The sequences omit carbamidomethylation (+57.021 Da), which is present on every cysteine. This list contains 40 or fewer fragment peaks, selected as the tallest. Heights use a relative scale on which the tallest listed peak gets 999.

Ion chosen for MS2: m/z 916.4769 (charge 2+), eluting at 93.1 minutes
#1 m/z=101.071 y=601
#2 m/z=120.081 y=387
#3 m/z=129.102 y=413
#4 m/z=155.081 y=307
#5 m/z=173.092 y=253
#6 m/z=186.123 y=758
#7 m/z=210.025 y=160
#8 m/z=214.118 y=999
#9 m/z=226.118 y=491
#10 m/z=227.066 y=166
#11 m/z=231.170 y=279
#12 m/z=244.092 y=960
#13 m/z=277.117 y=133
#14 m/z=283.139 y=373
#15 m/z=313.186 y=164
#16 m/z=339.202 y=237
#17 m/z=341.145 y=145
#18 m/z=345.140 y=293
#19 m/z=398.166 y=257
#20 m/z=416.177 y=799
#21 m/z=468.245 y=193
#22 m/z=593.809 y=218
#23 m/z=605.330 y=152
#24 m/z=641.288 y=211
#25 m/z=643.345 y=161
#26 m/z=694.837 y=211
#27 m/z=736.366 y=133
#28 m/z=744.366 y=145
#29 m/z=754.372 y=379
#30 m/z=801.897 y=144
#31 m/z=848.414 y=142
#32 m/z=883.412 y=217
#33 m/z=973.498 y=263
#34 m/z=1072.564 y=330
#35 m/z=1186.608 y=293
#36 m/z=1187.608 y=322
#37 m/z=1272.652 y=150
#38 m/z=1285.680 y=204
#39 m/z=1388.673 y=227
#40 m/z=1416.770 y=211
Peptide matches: {"ATQDPQIEKTFEVNVL": "very strong, 99%"}
Modified residues: none; Chemical formula: C81H130N20O28; Matched intensity: 48%; Stretches of unproven order: A1-T2, Q3-D4, P5-Q6, K9-E12, V15-L16
Ion assignments:
#1 m/z=101.071 y=601 assignment=immonium Q
#2 m/z=120.081 y=387 assignment=immonium F
#3 m/z=129.102 y=413 assignment=?
#4 m/z=155.081 y=307 assignment=b2-H2O
#5 m/z=173.092 y=253 assignment=b2
#6 m/z=186.123 y=758 assignment=?
#7 m/z=210.025 y=160 assignment=?
#8 m/z=214.118 y=999 assignment=?
#9 m/z=226.118 y=491 assignment=?
#10 m/z=227.066 y=166 assignment=?
#11 m/z=231.170 y=279 assignment=y2
#12 m/z=244.092 y=960 assignment=?
#13 m/z=277.117 y=133 assignment=?
#14 m/z=283.139 y=373 assignment=b3-H2O
#15 m/z=313.186 y=164 assignment=int(VNV)
#16 m/z=339.202 y=237 assignment=int(PQI)
#17 m/z=341.145 y=145 assignment=int(QDP)
#18 m/z=345.140 y=293 assignment=int(TQD)
#19 m/z=398.166 y=257 assignment=b4-H2O
#20 m/z=416.177 y=799 assignment=b4
#21 m/z=468.245 y=193 assignment=int(PQIE)
#22 m/z=593.809 y=218 assignment=?
#23 m/z=605.330 y=152 assignment=?
#24 m/z=641.288 y=211 assignment=b6
#25 m/z=643.345 y=161 assignment=?
#26 m/z=694.837 y=211 assignment=b12^2
#27 m/z=736.366 y=133 assignment=b7-H2O
#28 m/z=744.366 y=145 assignment=b13^2
#29 m/z=754.372 y=379 assignment=b7
#30 m/z=801.897 y=144 assignment=?
#31 m/z=848.414 y=142 assignment=?
#32 m/z=883.412 y=217 assignment=b8
#33 m/z=973.498 y=263 assignment=?
#34 m/z=1072.564 y=330 assignment=?
#35 m/z=1186.608 y=293 assignment=?
#36 m/z=1187.608 y=322 assignment=?
#37 m/z=1272.652 y=150 assignment=?
#38 m/z=1285.680 y=204 assignment=?
#39 m/z=1388.673 y=227 assignment=b12
#40 m/z=1416.770 y=211 assignment=y12

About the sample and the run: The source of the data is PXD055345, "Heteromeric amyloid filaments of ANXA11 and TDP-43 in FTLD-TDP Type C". The sample was sourced from Homo sapiens. Conditions of this sample: material: prefrontal cortex, sarkosyl-insoluble filament extract; clinical group: FTLD-TDP type C; extract: sarkosyl-insoluble, chymotrypsin digest; fraction: 2. Protease for the digest: chymotrypsin. MS2 spectra: HCD, acquired on Q Exactive Plus.